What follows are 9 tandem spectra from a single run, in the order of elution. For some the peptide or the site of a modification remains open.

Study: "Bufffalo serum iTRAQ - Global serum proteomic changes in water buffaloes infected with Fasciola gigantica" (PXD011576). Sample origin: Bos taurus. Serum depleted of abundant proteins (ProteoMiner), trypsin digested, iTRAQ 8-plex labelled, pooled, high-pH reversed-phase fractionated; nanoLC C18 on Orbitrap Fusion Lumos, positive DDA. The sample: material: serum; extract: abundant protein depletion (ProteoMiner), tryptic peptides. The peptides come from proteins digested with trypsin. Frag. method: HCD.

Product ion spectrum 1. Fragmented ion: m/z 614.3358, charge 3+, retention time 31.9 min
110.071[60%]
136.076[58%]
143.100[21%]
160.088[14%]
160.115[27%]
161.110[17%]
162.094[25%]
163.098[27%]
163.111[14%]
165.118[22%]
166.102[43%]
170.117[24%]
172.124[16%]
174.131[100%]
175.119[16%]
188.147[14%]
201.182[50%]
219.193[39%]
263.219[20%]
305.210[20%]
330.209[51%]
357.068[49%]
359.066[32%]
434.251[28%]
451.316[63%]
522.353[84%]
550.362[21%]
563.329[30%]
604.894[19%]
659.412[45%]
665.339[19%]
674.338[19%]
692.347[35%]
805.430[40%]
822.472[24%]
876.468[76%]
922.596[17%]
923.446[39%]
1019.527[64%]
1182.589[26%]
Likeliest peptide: (itraq8)-EGGGSLAE(me)YHAK(itraq8), probability 90%
Mass error: -4.6 ppm | Intensity explained: 49% | Backbone bonds with an ion: 8 of 11 | Protein match: Apolipoprotein A-I (APOA1, P15497) | Residues: 206-217 | Residues the ladder does not order: G2-S5
Identified fragments: 451.316 = y1+ | 522.353 = y2+ | 659.412 = y3+ | 330.209 = y3++ | 822.472 = y4+ | 434.251 = b1+ | 692.347 = b5+ | 805.430 = b6+ | 876.468 = b7+ | 1019.527 = b8+ | 1182.589 = b9+ | 674.338 = b5-H2O+ | 110.071 = immonium H | 136.076 = immonium Y | 305.210 = cleaved tag

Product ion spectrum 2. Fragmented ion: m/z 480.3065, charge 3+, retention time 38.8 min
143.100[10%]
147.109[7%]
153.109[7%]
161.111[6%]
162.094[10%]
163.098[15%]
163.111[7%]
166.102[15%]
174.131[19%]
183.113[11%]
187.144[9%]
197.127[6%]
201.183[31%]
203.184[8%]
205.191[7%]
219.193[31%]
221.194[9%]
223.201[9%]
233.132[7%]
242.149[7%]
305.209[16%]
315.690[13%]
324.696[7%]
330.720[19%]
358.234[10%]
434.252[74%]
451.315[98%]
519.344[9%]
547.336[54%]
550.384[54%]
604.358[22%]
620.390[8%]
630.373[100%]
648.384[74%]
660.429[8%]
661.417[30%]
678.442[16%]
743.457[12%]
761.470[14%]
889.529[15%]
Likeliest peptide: (itraq8)-ELTIQVK(itraq8), probability 99%
Mass error: -2.8 ppm | Intensity explained: 67% | Backbone bonds with an ion: 6 of 6 | Protein match: Complement C3 (LOC528040, E1B805) | Residues: 418-424 | Residues the ladder does not order: none
Identified fragments: 451.315 = y1+ | 550.384 = y2+ | 678.442 = y3+ | 434.252 = b1+ | 547.336 = b2+ | 648.384 = b3+ | 761.470 = b4+ | 889.529 = b5+ | 660.429 = y3-H2O+ | 661.417 = y3-NH3+ | 630.373 = b3-H2O+ | 743.457 = b4-H2O+ | 519.344 = a2+ | 620.390 = a3+ | 242.149 = internal-IQ | 305.209 = cleaved tag

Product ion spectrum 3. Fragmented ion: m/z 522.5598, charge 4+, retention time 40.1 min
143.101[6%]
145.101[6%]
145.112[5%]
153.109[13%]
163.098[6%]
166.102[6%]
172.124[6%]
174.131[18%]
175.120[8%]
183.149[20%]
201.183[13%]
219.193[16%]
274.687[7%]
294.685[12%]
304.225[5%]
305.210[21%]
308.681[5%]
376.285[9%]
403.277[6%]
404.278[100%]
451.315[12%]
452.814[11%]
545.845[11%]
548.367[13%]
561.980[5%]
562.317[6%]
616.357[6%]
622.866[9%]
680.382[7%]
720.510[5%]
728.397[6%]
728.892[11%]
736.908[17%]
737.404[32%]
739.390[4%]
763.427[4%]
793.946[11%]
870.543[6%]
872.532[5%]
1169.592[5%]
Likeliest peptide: (itraq8)-VPINDGN(-nh3)GEAILK(itraq8)R, probability 40%
Identified fragments: 175.120 = y1+ | 720.510 = y3+ | 452.814 = y5++ | 545.845 = y7++ | 622.866 = y9++ | 680.382 = y10++ | 737.404 = y11++ | 793.946 = y12++ | 561.980 = y13+++ | 404.278 = b1+ | 728.397 = y11-H2O++ | 728.892 = y11-NH3++ | 376.285 = a1+ | 562.317 = y13+++ isotope

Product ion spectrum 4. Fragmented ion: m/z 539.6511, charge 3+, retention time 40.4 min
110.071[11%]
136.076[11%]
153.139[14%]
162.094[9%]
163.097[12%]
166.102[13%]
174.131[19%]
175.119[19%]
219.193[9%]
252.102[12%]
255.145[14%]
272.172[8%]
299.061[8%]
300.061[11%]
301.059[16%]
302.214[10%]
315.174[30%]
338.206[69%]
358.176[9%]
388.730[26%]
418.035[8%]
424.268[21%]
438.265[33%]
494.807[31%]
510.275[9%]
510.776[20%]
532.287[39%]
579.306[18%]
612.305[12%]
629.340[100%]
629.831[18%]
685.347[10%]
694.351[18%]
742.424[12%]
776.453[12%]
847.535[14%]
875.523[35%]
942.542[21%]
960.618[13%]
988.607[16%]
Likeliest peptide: (itraq8)-ARPEVQTRAQR picked at isotope +1, probability 40%
Identified fragments: 175.119 = y1+

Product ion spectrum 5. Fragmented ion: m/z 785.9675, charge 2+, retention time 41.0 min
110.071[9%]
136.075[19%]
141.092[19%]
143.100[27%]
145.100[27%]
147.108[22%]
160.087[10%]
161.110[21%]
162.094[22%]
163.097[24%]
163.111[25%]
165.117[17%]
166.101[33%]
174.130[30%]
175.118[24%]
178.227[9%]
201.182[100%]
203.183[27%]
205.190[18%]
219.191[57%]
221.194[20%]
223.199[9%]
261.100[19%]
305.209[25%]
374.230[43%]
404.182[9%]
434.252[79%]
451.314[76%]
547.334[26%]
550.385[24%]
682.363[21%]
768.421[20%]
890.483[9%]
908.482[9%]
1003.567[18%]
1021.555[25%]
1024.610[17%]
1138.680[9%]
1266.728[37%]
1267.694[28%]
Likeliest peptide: (itraq8)-ELPE(me)YAVK(itraq8), probability 85%
Mass error: -1.5 ppm | Intensity explained: 28% | Backbone bonds with an ion: 4 of 7 | Residues the ladder does not order: P3-A6
Identified fragments: 451.314 = y1+ | 550.385 = y2+ | 1024.610 = y6+ | 434.252 = b1+ | 547.334 = b2+ | 1021.555 = b6+ | 404.182 = internal-PE(me)Y | 136.075 = immonium Y | 305.209 = cleaved tag

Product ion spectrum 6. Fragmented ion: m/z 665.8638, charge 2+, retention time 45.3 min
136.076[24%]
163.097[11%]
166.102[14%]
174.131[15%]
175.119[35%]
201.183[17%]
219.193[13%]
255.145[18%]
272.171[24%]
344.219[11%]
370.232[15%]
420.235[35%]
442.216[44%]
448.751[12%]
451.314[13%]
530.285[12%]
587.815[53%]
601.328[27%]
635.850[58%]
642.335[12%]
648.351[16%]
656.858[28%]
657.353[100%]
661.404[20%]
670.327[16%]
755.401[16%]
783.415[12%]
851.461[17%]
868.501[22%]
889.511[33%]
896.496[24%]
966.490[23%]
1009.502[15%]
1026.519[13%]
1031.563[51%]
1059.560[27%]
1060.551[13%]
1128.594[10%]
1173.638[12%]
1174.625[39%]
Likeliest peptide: (itraq8)-DVELLYPR, carrying a sodium ion in place of a proton (+21.982 Da) at an undetermined site, probability 90%
Protein match: Inter-alpha-trypsin inhibitor heavy chain H1 (ITIH1, Q0VCM5) | Residues: 477-484
Identified fragments: 175.119 = y1+ | 272.171 = y2+ | 661.404 = y5+ | 889.511 = y7+ | 442.216 = b1+ | 670.327 = b3+ | 783.415 = b4+ | 896.496 = b5+ | 1059.560 = b6+ | 255.145 = y2-NH3+ | 642.335 = a3+ | 868.501 = a5+ | 1031.563 = a6+ | 656.858 = parent-H2O++ | 657.353 = parent-NH3++ | 136.076 = immonium Y

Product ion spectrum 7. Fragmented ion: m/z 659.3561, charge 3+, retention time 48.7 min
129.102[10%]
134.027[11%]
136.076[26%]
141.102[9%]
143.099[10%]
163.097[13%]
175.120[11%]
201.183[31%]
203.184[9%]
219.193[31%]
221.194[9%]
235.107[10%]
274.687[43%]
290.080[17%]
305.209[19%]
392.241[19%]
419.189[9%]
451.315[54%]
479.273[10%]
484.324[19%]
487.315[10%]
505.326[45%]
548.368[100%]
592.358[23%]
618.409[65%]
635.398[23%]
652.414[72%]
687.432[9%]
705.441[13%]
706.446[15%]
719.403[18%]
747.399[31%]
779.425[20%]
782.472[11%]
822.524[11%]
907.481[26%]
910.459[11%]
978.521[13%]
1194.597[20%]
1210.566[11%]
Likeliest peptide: [+304.2054]-SLIC[+58.0055]QATDFSPK[+304.2054], probability 90%
Identified fragments: 451.315 = y1+ | 548.368 = y2+ | 274.687 = y2++ | 635.398 = y3+ | 782.472 = y4+ | 392.241 = b1+ | 505.326 = b2+ | 618.409 = b3+ | 779.425 = b4+ | 907.481 = b5+ | 978.521 = b6+ | 1194.597 = b8+ | 487.315 = b2-H2O+ | 235.107 = internal-FS | 290.080 = internal-C[+58.0055]Q | 305.209 = cleaved tag

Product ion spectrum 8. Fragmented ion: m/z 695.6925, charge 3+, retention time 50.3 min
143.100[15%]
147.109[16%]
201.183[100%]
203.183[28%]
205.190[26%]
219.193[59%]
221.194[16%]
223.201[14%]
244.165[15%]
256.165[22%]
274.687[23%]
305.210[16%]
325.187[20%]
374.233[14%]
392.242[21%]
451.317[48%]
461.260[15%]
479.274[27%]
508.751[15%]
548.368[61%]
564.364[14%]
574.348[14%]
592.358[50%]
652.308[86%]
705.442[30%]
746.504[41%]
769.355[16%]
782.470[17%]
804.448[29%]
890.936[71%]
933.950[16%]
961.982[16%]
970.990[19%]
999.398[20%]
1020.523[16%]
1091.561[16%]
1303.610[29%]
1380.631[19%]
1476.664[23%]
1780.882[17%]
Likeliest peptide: (itraq8)-SSLIC(cm)QATDFSPK(itraq8), carrying a sodium ion in place of a proton (+21.982 Da) at an undetermined site, probability 40%
Identified fragments: 451.317 = y1+ | 548.368 = y2+ | 274.687 = y2++ | 782.470 = y4+ | 1020.523 = y6+ | 1091.561 = y7+ | 1380.631 = y9+ | 392.242 = b1+ | 479.274 = b2+ | 592.358 = b3+ | 705.442 = b4+ | 1303.610 = b9+ | 461.260 = b2-H2O+ | 574.348 = b3-H2O+ | 564.364 = a3+ | 305.210 = cleaved tag

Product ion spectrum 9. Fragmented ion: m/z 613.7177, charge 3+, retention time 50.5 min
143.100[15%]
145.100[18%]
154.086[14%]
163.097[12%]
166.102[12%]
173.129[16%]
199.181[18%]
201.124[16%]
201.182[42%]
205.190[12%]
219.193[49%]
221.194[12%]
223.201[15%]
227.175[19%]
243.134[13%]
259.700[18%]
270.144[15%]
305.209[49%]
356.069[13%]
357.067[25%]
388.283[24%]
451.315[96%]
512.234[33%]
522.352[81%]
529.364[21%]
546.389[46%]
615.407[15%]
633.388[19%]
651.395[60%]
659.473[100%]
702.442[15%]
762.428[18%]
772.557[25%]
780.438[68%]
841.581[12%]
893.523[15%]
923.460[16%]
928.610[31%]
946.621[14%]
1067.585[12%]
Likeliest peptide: K(itraq8)LLLSSLEEAK(itraq8), probability 90%; else (itraq8)-KLLLSSLEEAK(itraq8), probability 5%
Same sequence; the site is what is uncertain.
Mass error: -1.4 ppm | Intensity explained: 67% | Backbone bonds with an ion: 8 of 10 | Protein match: Clusterin (CLU, P17697) | Residues: 62-72 | Residues the ladder does not order: K1-L2
Identified fragments, assuming the first: 451.315 = y1+ | 522.352 = y2+ | 651.395 = y3+ | 780.438 = y4+ | 893.523 = y5+ | 1067.585 = y7+ | 546.389 = b2+ | 659.473 = b3+ | 772.557 = b4+ | 946.621 = b6+ | 633.388 = y3-H2O+ | 762.428 = y4-H2O+ | 529.364 = b2-NH3+ | 841.581 = b5-H2O+ | 928.610 = b6-H2O+ | 173.129 = internal-LS-CO | 199.181 = internal-LL-CO | 201.124 = internal-LS | 227.175 = internal-LL | 243.134 = internal-LE | 305.209 = cleaved tag